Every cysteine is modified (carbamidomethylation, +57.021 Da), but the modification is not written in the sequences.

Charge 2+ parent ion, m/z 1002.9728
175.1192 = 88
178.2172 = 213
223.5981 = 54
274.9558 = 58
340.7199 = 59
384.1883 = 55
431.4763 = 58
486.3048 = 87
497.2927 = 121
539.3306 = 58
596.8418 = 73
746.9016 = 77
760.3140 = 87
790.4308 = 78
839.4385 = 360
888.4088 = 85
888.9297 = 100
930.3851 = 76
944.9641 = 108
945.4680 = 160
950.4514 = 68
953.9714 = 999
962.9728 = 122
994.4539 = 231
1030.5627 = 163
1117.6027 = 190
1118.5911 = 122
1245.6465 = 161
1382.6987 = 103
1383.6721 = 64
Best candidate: CDSFLHQSPSSSSVPTLR - highly likely, 90%
Modified residues: only the fixed ones
Monoisotopic mass: 2003.9371 Da
Mass error: -3.0 ppm
Share of listed intensity explained: 26%
Backbone bonds with an ion: 6 of 17
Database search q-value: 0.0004
Residues the ladder does not order: C1-L5, P9-V14, P15-L17
Peak labels: 175.1192 y1 | 486.3048 y4 | 1030.5627 y10 | 1117.6027 y11 | 1245.6465 y12 | 1382.6987 y13 | 760.3140 b6 | 994.4539 precursor-NH3 2+

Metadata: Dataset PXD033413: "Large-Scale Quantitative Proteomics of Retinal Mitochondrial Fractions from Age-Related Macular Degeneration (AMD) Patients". The biological source of the sample is Homo sapiens. The sample: material: retinal pigment epithelium, organelle-enriched fraction; clinical group: no AMD (Minnesota Grading System stage 1). Peptides were generated by digestion with trypsin. The peptides were measured on Orbitrap Fusion Lumos.